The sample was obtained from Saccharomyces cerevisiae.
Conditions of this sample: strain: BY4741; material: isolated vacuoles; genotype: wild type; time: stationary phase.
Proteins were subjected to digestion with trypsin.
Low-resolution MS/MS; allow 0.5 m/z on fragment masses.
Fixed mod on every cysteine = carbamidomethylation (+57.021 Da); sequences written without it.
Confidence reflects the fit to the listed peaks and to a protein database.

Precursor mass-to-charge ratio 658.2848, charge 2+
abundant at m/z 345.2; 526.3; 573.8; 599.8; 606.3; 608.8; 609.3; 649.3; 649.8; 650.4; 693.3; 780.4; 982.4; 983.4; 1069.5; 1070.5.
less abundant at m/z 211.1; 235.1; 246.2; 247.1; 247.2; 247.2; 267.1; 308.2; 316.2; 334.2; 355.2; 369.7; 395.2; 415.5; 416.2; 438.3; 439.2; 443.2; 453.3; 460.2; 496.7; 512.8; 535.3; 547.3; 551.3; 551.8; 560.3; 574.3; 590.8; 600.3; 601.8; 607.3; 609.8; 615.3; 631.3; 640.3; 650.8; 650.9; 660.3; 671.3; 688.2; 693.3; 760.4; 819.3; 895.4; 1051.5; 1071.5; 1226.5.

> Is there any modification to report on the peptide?
No, nothing to report.

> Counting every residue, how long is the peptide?
Residues: 12.

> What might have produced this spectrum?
{"VFSSDSSNEESK": 0.99}

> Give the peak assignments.
780.4,y7
1069.5,y10
1070.5,y10 M+1
649.3,precursor-H2O²⁺
608.8,y11²⁺
982.4,y9
599.8,y11-H2O²⁺
606.3,y5
345.2,y3-H2O
693.3,y6
247.1,b2
895.4,y8
1051.5,y10-H2O
607.3,y5 M+1
316.2,b3-H2O
535.3,y10²⁺
334.2,b3

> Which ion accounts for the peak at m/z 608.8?
It is y11²⁺ at m/z 608.8: the last 11 residues (FSSDSSNEESK), charge 2+.

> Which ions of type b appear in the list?
b2 and b3.

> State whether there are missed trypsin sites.
Zero missed sites.